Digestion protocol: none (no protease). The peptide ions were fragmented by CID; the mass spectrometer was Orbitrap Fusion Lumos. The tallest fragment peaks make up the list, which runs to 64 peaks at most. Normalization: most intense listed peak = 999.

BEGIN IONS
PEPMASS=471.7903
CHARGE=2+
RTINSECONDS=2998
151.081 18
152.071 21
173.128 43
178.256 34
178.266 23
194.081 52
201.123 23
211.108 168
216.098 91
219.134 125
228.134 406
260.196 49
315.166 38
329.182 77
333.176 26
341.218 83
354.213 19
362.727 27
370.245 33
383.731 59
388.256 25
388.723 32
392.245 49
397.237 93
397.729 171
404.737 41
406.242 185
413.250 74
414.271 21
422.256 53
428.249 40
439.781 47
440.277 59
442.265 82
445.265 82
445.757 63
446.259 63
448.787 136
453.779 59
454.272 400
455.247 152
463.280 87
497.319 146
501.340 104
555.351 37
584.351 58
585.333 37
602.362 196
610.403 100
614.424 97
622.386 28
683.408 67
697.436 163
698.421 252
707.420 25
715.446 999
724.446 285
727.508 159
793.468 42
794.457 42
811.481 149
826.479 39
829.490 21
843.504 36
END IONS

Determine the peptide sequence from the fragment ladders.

The precursor m/z of 471.7903 at charge 2+ translates to a neutral mass of 941.566 Da.

y series, C-terminal residue first, counted from water plus a proton (19.018):
y2 219.134: +200.116 = a gap that fits L/I + S, or T + V (order open)
y3 333.176: +114.042 = N
y4 446.259: +113.083 = L/I
y5 602.362: +156.103 = R
y6 715.446: +113.084 = L/I
y7 843.504: +128.058 = Q
The last y ion falls 99.07 short of MH+, which corresponds to V

Here is the b series, read from the N-terminus and starting from a proton (1.007):
b2 228.134: +227.127 = a gap that fits A + R, or L/I + N, or Q + V (order open)
b3 341.218: +113.084 = L/I
b4 497.319: +156.101 = R
b5 610.403: +113.084 = L/I
b6 724.446: +114.043 = N
b7 811.481: +87.035 = S
Beyond the last b ion, up to the whole peptide (MH+, less water): 113.08 = L/I

The matching sequence is VQLRLNSI, which has a calculated mass of 941.566 Da. Caveat: nothing in these steps tells L from I.

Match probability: 99%
Fragment matches: 201.123 = y2-H2O, 211.108 = b2-NH3, 219.134 = y2, 228.134 = b2, 315.166 = y3-H2O, 333.176 = y3, 341.218 = b3, 354.213 = b6-NH3++, 362.727 = b6++, 397.237 = b7-H2O++, 397.729 = b7-NH3++, 406.242 = b7++, 413.250 = y7-H2O++, 422.256 = y7++, 428.249 = y4-H2O, 446.259 = y4, 463.280 = parent-NH3++, 497.319 = b4, 584.351 = y5-H2O, 585.333 = y5-NH3, 602.362 = y5, 610.403 = b5, 697.436 = y6-H2O, 698.421 = y6-NH3, 707.420 = b6-NH3, 715.446 = y6, 724.446 = b6, 793.468 = b7-H2O, 794.457 = b7-NH3, 811.481 = b7, 826.479 = y7-NH3, 843.504 = y7